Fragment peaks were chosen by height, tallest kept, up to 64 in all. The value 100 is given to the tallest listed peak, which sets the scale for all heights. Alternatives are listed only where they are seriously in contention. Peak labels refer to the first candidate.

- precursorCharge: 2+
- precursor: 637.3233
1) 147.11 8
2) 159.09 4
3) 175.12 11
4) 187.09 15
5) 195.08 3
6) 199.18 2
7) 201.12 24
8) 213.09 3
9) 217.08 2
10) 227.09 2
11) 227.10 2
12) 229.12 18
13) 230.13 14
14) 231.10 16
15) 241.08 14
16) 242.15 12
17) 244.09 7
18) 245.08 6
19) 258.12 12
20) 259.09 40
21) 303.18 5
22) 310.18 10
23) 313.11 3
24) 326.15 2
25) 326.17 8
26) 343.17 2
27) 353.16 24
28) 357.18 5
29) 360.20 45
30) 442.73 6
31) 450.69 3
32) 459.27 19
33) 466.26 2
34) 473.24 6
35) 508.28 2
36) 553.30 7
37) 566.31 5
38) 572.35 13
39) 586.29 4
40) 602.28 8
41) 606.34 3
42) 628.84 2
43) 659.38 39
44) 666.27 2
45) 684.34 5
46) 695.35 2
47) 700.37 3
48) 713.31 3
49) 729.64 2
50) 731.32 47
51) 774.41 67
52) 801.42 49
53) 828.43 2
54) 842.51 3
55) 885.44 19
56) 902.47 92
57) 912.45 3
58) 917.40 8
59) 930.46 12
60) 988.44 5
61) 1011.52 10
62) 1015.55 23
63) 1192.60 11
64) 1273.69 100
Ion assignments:
y1 +R: 175.12
y2 +Q: 303.18
y3 +G: 360.20
y4 +V: 459.27
y5 +L: 572.35
y6 +S: 659.38
y7 +D: 774.41
y8 +Q: 902.47
y9 +I: 1015.55
y9++: 508.28
b2 +EE: 259.09
y3-NH3: 343.17
y8-NH3: 885.44
y8-H2O++: 442.73
b2-H2O: 241.08
a2: 231.10
SL internal: 201.12
IQ internal: 242.15
QD internal: 244.09
IQD internal: 357.18
First choice: EEIQDSLVGQR (99%)
Mods: none
Theoretical neutral mass: 1272.6310 Da
Mass error: +0.8 ppm
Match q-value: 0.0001
Protein: Serine/threonine-protein kinase MARK2 (Mark2, Q05512)
Position in protein: 340-350
Residues the ladder does not order: none

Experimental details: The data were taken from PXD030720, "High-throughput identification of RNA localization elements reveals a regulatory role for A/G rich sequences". Origin (species): Mus musculus. Conditions of this sample: material: RNA pull-down eluate from differentiated neuronal cell lysate; extract: desthiobiotinylated RNA affinity purification. Digestion was done with trypsin. Instrument of acquisition: Q Exactive HF. Note that fragments of known charge are reported as if singly charged.